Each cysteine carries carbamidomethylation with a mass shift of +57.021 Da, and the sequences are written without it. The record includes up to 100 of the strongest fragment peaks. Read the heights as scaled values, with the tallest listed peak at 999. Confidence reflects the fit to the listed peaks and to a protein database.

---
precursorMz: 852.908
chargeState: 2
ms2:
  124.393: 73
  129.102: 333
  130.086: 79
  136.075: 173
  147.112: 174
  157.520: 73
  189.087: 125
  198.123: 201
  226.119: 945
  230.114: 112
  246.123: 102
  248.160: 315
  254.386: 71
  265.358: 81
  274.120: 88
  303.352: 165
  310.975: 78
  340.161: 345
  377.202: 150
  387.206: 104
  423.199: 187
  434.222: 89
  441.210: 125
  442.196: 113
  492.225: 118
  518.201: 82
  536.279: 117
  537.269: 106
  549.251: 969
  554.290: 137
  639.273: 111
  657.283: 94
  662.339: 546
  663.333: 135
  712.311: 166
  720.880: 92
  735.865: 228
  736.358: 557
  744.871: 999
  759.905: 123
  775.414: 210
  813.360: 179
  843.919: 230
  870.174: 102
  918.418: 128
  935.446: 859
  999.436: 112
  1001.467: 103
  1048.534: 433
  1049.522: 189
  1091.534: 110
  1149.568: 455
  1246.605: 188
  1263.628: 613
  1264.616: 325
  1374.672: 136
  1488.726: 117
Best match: TDPQNTICIIGDETK [0.99]
PTMs: only the fixed ones | Formula: C70H117N19O28S | Calculated monoisotopic mass: 1703.8036 Da | Observed mass: 1703.801 Da
Ion assignments: y1-H2O 129.10, y1-NH3 130.09, y1 147.11, a2 189.09, internal PQ-CO 198.12, internal PQ 226.12, internal IC-CO 246.12, y2 248.16, internal IC 274.12, internal PQN 340.16, y3 377.20, internal ICI 387.21, internal PQNT 441.21, b4 442.20, y4 492.23, y5 549.25, internal PQNTI 554.29, b6-H2O 639.27, b6 657.28, y6 662.34, y6 isotope 663.33, y13-H2O 2+ 735.87, y13-NH3 2+ 736.36, y13 2+ 744.87, y7 775.41, y8-NH3 918.42, y8 935.45, y9 1048.53, y9 isotope 1049.52, y10 1149.57, y11-NH3 1246.61, y11 1263.63, y11 isotope 1264.62, y12-NH3 1374.67, y13 1488.73

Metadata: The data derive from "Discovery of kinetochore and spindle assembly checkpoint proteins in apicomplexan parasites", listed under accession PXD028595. Species sampled: Plasmodium berghei anka. The study seeks kinetochore and spindle assembly checkpoint proteins in apicomplexan parasites, which lack most canonical kinetochore components. Tagged candidate proteins in Plasmodium berghei were immunoprecipitated and their interacting partners identified by LC-MS/MS, leading to nine new apicomplexan kinetochore proteins. Experimental condition: strain: ANKA; extract: immunoprecipitation (on-bead digest). Acquisition was done on Q Exactive HF.